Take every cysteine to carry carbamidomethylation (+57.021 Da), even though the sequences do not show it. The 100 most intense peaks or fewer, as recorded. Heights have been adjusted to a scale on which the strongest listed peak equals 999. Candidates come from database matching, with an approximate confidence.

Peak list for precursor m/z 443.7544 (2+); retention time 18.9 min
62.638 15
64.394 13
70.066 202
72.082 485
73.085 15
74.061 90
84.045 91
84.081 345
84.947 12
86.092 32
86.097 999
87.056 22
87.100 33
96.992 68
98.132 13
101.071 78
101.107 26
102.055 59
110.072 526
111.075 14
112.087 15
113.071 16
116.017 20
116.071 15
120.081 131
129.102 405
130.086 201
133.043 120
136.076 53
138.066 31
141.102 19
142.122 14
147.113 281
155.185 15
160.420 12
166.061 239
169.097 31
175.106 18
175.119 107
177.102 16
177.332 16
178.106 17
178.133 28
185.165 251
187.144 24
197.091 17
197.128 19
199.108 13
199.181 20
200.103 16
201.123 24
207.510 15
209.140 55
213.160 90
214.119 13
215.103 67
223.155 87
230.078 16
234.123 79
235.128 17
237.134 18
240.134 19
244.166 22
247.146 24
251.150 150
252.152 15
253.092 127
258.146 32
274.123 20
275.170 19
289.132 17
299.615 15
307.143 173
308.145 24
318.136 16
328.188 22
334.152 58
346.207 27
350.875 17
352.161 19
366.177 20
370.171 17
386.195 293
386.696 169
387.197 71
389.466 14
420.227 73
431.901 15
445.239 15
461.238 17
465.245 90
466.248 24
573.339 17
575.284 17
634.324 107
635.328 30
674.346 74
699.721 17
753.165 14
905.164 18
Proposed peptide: VLVNDAQK (almost certain, 99%)
Modified residues: none | Formula: C38H67N11O13 | Precursor error: +2.6 ppm | Matched intensity: 45% | Bonds covered: 6 of 7 | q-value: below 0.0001 | Protein match: Transcription intermediary factor 1-beta (TRIM28, Q13263) | Protein's organism: Homo sapiens | Stretches of unproven order: V1-L2
Fragment assignments:
* 147.113 = y1 +K
* 275.170 = y2 +Q
* 346.207 = y3 +A
* 461.238 = y4 +D
* 575.284 = y5 +N
* 674.346 = y6 +V
* 213.160 = b2 +VL
* 129.102 = y1-18
* 130.086 = y1-17
* 258.146 = y2-17
* 185.165 = a2
* 72.082 = V immonium
* 84.045 = Q-17 immonium
* 84.081 = K-17 immonium
* 86.097 = L/I immonium
* 87.056 = N immonium
* 101.071 = Q immonium
* 101.107 = K immonium
* 73.085 = V immonium 13C
* 87.100 = L/I immonium 13C

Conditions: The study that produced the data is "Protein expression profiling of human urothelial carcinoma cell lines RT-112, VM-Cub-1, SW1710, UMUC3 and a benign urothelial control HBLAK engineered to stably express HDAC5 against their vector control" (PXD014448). This sample is of Homo sapiens origin. The sample: strain: UM-UC-3; material: cultured cells; genotype: HDAC5 overexpression (lentiviral); health: urothelial carcinoma; medium: DMEM GlutaMAX with 10% fetal calf serum. Protease for the digest: trypsin. The measurements used Q Exactive as the mass spectrometer and HCD for fragmentation.